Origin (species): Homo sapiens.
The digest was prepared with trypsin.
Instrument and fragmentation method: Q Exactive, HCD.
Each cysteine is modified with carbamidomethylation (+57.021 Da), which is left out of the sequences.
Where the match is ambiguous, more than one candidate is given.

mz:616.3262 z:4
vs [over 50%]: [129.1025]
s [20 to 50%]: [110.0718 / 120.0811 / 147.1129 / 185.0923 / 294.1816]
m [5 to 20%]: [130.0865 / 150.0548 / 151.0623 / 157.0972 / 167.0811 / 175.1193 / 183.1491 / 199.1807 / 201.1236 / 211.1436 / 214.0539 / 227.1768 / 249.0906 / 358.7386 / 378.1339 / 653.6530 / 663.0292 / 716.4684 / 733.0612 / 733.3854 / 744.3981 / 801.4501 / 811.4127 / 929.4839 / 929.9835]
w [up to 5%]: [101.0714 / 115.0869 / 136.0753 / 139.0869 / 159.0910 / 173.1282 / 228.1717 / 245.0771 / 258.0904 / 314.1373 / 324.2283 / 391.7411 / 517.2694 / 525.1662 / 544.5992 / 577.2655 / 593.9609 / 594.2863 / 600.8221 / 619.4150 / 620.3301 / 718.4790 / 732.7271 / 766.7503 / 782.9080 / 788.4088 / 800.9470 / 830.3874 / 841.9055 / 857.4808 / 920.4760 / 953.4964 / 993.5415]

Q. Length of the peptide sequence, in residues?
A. 20 residues long.

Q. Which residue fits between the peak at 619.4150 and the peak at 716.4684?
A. The peaks are 97.0534 apart, matching proline (P) with residue mass 97.0528.

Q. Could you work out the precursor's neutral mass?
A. 2461.276 Da, from (m/z − 1.00728) × 4.

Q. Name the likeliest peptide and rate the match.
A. TM[Oxidation]EVKPCPFRPYHSPLLVFK (confidence 99%)

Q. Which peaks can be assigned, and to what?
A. 110.0718 = imm(H), 120.0811 = imm(F), 129.1025 = y1-H2O, 130.0865 = y1-NH3, 136.0753 = imm(Y), 147.1129 = y1, 185.0923 = b2-CH4SO, 249.0906 = b2, 294.1816 = y2, 324.2283 = internal PLL, 358.7386 = y6^2+, 378.1339 = b3, 619.4150 = y5, 716.4684 = y6, 800.9470 = y13^2+, 830.3874 = b13^2+, 920.4760 = y15-H2O^2+, 929.4839 = y15^2+, 929.9835 = y15^2+ isotope, 993.5415 = y16^2+

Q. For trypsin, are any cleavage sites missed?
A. Missed sites: 0.

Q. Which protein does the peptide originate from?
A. Zinc finger C3H1 domain-containing protein (ZFC3H1, O60293), residues 1135 to 1154.

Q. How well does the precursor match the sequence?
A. The calculated m/z equals 616.3235; accordingly, the error equals +4.3 ppm.